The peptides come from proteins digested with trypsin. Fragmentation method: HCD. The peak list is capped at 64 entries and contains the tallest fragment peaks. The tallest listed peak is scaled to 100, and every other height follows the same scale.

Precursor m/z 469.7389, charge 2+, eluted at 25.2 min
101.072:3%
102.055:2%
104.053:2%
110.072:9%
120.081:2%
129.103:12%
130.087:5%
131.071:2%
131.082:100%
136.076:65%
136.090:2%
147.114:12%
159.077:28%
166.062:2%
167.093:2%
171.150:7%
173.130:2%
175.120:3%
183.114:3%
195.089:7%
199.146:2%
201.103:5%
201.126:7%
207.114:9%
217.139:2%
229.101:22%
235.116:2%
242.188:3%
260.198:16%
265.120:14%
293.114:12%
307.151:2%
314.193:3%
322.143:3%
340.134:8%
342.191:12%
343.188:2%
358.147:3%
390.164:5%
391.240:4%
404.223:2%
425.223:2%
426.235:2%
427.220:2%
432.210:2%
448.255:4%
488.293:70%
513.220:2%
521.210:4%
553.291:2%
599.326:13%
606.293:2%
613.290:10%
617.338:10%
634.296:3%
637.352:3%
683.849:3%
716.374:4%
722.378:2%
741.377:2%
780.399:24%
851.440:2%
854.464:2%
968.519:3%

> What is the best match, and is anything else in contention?
SAYEPMIK - 99%

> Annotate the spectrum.
102.055 [imm E] | 104.053 [imm M] | 129.103 [y1-H2O] | 130.087 [y1-NH3] | 131.082 [a2] | 136.076 [imm Y] | 147.114 [y1] | 159.077 [b2] | 229.101 [int(PM)] | 242.188 [y2-H2O] | 260.198 [y2] | 265.120 [int(YE-CO)] | 293.114 [int(YE)] | 322.143 [b3] | 340.134 [int(EPM-H2O)] | 358.147 [int(EPM)] | 391.240 [y3] | 488.293 [y4] | 521.210 [int(YEPM)] | 599.326 [y5-H2O] | 617.338 [y5] | 780.399 [y6] | 851.440 [y7]

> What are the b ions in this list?
b2 and b3.

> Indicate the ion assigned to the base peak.
The signal at m/z 131.082 is annotated a2: the first 2 residues (SA), charge 1+, minus CO.